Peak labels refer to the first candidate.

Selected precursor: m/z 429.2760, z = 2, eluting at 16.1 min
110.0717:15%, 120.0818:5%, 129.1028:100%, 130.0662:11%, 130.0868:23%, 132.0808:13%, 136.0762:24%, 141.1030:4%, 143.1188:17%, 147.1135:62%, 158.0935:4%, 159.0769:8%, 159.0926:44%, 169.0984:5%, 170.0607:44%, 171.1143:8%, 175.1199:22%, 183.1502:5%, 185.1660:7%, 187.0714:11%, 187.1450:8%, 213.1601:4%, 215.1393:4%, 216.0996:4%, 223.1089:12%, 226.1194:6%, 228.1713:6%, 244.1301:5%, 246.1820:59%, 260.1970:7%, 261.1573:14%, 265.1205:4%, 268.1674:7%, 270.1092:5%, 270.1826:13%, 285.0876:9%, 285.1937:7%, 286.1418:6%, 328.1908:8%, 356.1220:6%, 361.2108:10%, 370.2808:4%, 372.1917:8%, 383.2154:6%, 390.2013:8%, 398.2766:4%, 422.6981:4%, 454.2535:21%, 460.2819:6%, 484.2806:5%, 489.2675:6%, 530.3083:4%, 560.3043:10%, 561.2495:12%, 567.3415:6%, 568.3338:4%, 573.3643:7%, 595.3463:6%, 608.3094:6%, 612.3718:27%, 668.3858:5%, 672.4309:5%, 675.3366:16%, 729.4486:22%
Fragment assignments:
y1-H2O	129.1028
y1-NH3	130.0868
y1	147.1135
b2-NH3	169.0984
y2-H2O	228.1713
y2	246.1820
b3-NH3	268.1674
GVL internal	270.1826
b3	285.1937
LVD internal	328.1908
y3	361.2108
a4	370.2808
b4	398.2766
y4	460.2819
y5	573.3643
b6-NH3	595.3463
b6	612.3718
y6	672.4309
y7	729.4486
Interpretation: KGVLVDVK
Assignment confidence: 0.99
Mods: none | Formula: C39H72N10O11 | Calculated monoisotopic mass: 856.5382 Da | Mass error: -0.9 ppm | Share of listed intensity explained: 45% | Cleavages seen: 7 of 7 | Observed mass: 856.537 Da | Residues whose order the peaks leave open: none

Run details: The digestion used trypsin. Fragmentation used: HCD.